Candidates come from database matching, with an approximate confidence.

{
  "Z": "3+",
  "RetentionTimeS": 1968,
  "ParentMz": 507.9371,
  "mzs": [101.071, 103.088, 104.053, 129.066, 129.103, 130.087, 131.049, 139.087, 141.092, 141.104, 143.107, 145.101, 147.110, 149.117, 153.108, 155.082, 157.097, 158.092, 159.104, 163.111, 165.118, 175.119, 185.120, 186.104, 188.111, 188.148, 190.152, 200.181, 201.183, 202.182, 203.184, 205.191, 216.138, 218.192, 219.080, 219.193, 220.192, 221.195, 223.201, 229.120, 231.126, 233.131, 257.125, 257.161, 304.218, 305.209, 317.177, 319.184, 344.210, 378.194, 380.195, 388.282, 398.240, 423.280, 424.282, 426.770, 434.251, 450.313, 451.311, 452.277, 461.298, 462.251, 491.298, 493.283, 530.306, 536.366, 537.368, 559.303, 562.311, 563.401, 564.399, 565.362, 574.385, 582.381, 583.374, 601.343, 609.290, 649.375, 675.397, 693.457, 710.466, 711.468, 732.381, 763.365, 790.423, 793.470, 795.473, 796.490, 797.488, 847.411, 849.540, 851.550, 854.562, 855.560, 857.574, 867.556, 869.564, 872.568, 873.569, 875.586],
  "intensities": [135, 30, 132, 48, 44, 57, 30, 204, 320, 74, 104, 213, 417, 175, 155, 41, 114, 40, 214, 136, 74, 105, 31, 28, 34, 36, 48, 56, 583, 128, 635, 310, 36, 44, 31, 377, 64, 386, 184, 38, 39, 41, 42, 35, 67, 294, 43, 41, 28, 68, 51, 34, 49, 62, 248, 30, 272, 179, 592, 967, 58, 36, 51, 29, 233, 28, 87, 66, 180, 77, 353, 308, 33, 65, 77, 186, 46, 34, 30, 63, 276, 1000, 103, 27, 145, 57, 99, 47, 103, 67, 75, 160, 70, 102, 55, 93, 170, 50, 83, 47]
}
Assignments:
  175.119 y1
  530.306 y5
  601.343 y6
  732.381 y7
  847.411 y8
  434.251 b1
  562.311 b2
  675.397 b3
  790.423 b4
  158.092 y1-NH3
  257.161 y2-NH3
  101.071 immonium Q
  104.053 immonium M
What it could be: {"[iTRAQ8plex]-EQLDMAGAQVR": "fairly high, 90%"}
Modified residues: an iTRAQ 8-plex tag on the N-terminus
Cleavages seen: 7 of 10
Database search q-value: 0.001
Protein: Dynactin subunit 1 (DCTN1, A0A8C2REF9)
Residues: 487-497
Protein's organism: Capra hircus
Neutral mass: 1520.789 Da
Order not shown by the fragments: G7-V10

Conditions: In terms of species, the sample is from Capra hircus. The digest was prepared with trypsin. Measured on Q Exactive HF.